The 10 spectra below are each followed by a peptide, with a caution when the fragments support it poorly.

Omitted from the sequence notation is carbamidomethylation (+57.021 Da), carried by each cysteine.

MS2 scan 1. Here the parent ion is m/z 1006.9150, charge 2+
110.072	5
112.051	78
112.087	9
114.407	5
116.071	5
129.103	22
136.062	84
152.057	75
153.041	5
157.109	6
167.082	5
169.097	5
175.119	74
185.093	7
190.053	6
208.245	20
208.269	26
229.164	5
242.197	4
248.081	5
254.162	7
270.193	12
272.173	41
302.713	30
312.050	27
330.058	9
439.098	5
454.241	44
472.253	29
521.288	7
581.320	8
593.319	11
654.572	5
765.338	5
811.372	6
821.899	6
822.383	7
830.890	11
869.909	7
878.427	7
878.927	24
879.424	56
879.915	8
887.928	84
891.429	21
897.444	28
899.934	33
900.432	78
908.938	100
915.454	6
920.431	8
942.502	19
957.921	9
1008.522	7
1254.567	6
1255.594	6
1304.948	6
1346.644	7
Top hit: RLS[Phospho]DGSIADNQDYS[Phospho]RR (weak); alternatively RLSDGS[Phospho]IADNQDYS[Phospho]RR (very weak)
Measured neutral mass: 2011.815 Da
Assignments for the first candidate:
175.119	y_1
270.193	b_2
157.109	y_1-H2O
920.431	y_7-H3PO4
454.241	b_4-H3PO4
897.444	b_9-H3PO4
1254.567	b_12-H3PO4
242.197	a_2
957.921	precursor-H3PO4^2
112.087	imm R-NH3

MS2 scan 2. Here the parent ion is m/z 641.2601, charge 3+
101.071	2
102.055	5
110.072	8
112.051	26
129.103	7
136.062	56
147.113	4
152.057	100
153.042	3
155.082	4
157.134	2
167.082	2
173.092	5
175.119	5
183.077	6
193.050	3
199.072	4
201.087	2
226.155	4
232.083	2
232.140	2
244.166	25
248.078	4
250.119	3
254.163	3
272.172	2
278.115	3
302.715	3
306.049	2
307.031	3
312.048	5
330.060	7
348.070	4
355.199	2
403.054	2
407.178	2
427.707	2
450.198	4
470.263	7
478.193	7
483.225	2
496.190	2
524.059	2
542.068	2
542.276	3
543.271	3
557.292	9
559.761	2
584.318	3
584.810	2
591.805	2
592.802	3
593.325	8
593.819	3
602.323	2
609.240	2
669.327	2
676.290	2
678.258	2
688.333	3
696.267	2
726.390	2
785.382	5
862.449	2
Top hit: ASSIEHGS[Phospho]PYHAEDEGR (weak); alternatively ASSIEHGSPY[Phospho]HAEDEGR (very weak); alternatively AS[Phospho]SIEHGSPYHAEDEGR (very weak); alternatively ASS[Phospho]IEHGSPYHAEDEGR (very weak)
Measured neutral mass: 1920.758 Da
Assignments for the first candidate:
175.119	y_1
232.140	y_2
676.290	y_6
407.178	y_7^2
102.055	imm E
110.072	imm H

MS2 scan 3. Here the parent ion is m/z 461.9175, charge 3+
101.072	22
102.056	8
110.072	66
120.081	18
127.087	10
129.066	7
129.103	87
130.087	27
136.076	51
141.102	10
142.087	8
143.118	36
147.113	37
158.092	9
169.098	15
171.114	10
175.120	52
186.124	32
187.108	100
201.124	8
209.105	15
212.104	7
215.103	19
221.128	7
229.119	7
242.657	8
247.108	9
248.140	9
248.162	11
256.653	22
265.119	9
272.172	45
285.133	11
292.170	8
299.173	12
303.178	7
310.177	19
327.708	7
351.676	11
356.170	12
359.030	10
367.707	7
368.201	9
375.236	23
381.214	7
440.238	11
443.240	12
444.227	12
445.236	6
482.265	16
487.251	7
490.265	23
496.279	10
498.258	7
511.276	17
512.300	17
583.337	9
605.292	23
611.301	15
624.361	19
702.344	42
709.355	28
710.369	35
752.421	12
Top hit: KVFHAVPDDTVR (very strong)
Bonds covered: 7 of 11 | Measured neutral mass: 1382.731 Da
Assignments:
175.120	y_1
490.265	y_4
605.292	y_5
702.344	y_6
351.676	y_6^2
375.236	b_3
512.300	b_4
256.653	b_4^2
583.337	b_5
292.170	b_5^2
158.092	y_1-NH3
248.140	b_4-NH3^2
356.170	int FHA
110.072	imm H
120.081	imm F

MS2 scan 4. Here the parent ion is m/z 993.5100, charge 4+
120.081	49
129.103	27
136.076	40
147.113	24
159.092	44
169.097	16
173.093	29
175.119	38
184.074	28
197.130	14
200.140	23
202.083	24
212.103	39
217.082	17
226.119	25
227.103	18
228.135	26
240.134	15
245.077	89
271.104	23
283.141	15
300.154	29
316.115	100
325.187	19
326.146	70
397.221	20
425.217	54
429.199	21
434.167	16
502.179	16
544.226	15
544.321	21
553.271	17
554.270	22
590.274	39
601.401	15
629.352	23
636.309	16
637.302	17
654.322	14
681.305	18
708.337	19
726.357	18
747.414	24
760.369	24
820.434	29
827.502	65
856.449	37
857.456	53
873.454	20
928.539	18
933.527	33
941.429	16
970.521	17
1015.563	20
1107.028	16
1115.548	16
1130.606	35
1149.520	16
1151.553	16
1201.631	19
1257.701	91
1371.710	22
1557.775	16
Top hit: STTNIAEHSPIYKQWGLDTSVLSVAAADSTPELSILR (strong)
Bonds covered: 10 of 36 | Measured neutral mass: 3970.011 Da
Assignments:
175.119	y_1
601.401	y_5
827.502	y_7
928.539	y_8
1015.563	y_9
1130.606	y_10
1201.631	y_11
941.429	b_9
1151.553	b_11
1115.548	b_20^2
1107.028	b_20-NH3^2
136.076	imm Y
159.092	imm W

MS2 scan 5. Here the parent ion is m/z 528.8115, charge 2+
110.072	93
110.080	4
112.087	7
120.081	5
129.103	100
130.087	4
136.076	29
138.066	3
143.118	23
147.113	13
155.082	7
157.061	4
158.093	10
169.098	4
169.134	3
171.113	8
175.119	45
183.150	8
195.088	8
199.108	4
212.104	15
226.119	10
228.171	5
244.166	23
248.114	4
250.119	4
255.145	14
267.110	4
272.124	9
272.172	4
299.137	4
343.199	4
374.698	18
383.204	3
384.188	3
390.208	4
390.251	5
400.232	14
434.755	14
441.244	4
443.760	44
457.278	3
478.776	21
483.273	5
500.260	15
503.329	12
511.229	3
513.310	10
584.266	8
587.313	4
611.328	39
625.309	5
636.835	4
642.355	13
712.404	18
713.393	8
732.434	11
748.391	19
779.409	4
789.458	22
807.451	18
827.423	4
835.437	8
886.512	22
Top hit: AVPGTQISKR (very strong)
Bonds covered: 5 of 9 | Measured neutral mass: 1055.608 Da
Assignments:
175.119	y_1
503.329	y_4
732.434	y_6
789.458	y_7
886.512	y_8
443.760	y_8^2
171.113	b_2
158.093	y_1-NH3
434.755	y_8-H2O^2
143.118	a_2
343.199	int TQI
384.188	int PGTQ
457.278	int QISK
112.087	imm R-NH3

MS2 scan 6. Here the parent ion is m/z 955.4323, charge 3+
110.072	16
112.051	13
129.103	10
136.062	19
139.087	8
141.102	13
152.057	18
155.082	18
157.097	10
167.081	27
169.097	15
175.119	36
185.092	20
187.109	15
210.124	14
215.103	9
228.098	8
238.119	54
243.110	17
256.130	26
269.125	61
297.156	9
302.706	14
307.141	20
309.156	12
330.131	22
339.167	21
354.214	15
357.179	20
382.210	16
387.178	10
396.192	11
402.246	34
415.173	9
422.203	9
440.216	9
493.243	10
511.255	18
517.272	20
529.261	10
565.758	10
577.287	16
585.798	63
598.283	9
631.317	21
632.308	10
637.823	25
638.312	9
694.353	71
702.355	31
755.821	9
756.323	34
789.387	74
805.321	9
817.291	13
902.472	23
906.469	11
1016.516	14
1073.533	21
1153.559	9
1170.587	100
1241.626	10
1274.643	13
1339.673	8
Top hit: PSATTASTNGANGASAS[Phospho]PAPGNLSANDNIR (moderate); alternatively PSATTASTNGANGAS[Phospho]ASPAPGNLSANDNIR (very weak)
Measured neutral mass: 2863.275 Da
Assignments for the first candidate:
175.119	y_1
402.246	y_3
517.272	y_4
631.317	y_5
702.355	y_6
789.387	y_7
902.472	y_8
1016.516	y_9
1073.533	y_10
1170.587	y_11
585.798	y_11^2
1241.626	y_12
185.092	b_2
256.130	b_3
357.179	b_4
529.261	b_6
1153.559	y_11-NH3
577.287	y_11-NH3^2
167.081	b_2-H2O
238.119	b_3-H2O
339.167	b_4-H2O
440.216	b_5-H2O
511.255	b_6-H2O
598.283	b_7-H2O
157.097	a_2
141.102	int PA-CO
155.082	int PG
169.097	int PA
243.110	int NGA
269.125	int PGN
382.210	int PGNL

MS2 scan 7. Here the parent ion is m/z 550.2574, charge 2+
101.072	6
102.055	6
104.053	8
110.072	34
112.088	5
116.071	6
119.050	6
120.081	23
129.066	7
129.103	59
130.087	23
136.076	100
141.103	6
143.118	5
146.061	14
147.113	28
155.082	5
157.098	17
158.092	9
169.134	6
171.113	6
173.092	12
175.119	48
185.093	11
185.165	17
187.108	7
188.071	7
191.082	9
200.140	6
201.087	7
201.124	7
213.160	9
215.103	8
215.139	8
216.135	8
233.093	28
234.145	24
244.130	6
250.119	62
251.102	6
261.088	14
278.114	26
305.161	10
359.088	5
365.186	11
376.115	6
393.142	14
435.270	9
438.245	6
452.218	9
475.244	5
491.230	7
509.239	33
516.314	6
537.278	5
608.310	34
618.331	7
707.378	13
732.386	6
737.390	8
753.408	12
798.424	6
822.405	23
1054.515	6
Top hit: NYDVVGSMSK (very strong)
Bonds covered: 8 of 9 | Measured neutral mass: 1098.500 Da
Assignments:
147.113	y_1
234.145	y_2
365.186	y_3
452.218	y_4
509.239	y_5
608.310	y_6
707.378	y_7
822.405	y_8
278.114	b_2
393.142	b_3
129.103	y_1-H2O
130.087	y_1-NH3
216.135	y_2-H2O
491.230	y_5-H2O
261.088	b_2-NH3
376.115	b_3-NH3
250.119	a_2
157.098	int VG
187.108	int DV-CO
215.103	int DV
244.130	int VGS
104.053	imm M
136.076	imm Y

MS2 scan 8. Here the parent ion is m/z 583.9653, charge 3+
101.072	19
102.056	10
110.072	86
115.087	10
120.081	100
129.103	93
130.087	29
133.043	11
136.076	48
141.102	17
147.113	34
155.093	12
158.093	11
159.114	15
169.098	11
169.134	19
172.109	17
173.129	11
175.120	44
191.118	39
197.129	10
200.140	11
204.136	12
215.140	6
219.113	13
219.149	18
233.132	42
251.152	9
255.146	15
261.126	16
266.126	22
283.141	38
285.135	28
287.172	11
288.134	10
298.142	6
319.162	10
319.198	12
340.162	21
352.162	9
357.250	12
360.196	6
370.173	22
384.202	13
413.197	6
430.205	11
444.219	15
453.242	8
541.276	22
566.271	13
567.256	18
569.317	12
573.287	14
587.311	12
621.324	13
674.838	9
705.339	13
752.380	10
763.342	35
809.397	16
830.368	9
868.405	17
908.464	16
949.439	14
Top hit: VFHQLEKYEQETAK (strong)
Bonds covered: 6 of 13 | Measured neutral mass: 1748.874 Da
Assignments:
147.113	y_1
319.198	y_3
705.339	y_6
868.405	y_7
752.380	y_12^2
384.202	b_3
129.103	y_1-H2O
130.087	y_1-NH3
200.140	y_2-H2O
674.838	y_11-H2O^2
219.149	a_2
413.197	int FHQ
101.072	imm Q
102.056	imm E
110.072	imm H
120.081	imm F
136.076	imm Y

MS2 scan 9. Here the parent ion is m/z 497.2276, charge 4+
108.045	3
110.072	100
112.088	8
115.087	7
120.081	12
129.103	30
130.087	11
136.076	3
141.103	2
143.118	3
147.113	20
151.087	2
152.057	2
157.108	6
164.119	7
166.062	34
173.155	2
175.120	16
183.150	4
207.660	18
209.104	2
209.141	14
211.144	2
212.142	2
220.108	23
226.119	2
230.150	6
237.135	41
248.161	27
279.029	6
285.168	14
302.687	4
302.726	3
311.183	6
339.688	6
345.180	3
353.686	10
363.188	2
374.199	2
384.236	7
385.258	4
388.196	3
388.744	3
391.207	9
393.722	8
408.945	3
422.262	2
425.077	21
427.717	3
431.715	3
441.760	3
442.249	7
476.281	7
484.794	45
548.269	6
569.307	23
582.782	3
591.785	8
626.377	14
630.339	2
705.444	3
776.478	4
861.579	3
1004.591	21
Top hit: RPLSDHSS[Phospho]TGSPDHTRR (very weak); alternatively RPLSDHSSTGS[Phospho]PDHTRR (very weak); alternatively RPLSDHS[Phospho]STGSPDHTRR (very weak); alternatively RPLSDHSST[Phospho]GSPDHTRR (very weak)
Measured neutral mass: 1984.881 Da
Assignments for the first candidate:
175.120	y_1
285.168	y_4^2
391.207	y_6^2
569.307	b_5
353.686	b_6^2
157.108	y_1-H2O
548.269	y_10-H3PO4^2
591.785	y_11-H3PO4^2
237.135	b_2-NH3
388.196	b_7-H2O^2
431.715	b_8-H3PO4^2
110.072	imm H
112.088	imm R-NH3

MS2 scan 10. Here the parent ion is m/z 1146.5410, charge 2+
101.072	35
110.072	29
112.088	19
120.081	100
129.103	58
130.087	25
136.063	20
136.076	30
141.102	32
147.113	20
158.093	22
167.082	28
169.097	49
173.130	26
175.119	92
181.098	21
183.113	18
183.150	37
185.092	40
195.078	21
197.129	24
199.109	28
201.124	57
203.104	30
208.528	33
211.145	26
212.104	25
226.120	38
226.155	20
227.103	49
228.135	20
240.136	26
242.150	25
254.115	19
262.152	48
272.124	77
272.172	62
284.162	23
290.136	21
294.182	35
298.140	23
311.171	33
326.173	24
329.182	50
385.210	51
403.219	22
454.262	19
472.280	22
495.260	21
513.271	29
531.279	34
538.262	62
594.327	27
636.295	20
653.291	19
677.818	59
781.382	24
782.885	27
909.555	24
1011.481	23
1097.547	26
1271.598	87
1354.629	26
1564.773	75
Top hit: TTSLQVPLT[Phospho]PYTEKDFESR (very strong)
Bonds covered: 11 of 18 | Measured neutral mass: 2291.067 Da
Assignments:
175.119	y_1
262.152	y_2
538.262	y_4
653.291	y_5
781.382	y_6
1011.481	y_8
1271.598	y_10
636.295	y_10^2
203.104	b_2
290.136	b_3
403.219	b_4
531.279	b_5
158.093	y_1-NH3
1354.629	y_11-H3PO4
677.818	y_11-H3PO4^2
1564.773	y_13-H3PO4
782.885	y_13-H3PO4^2
185.092	b_2-H2O
272.124	b_3-H2O
385.210	b_4-H2O
513.271	b_5-H2O
1097.547	precursor-H3PO4^2
173.130	int SL-CO
183.113	int SL-H2O
183.150	int PL-CO
197.129	int VP
201.124	int SL
211.145	int PL
228.135	int QV
242.150	int LQ
311.171	int SLQ-H2O
329.182	int SLQ
101.072	imm Q
112.088	imm R-NH3
120.081	imm F
136.076	imm Y

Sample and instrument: Sample organism: Neurospora crassa. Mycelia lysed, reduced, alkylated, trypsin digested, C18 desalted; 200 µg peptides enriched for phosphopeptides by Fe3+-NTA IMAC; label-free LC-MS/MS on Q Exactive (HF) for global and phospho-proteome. The proteins were cleaved with trypsin.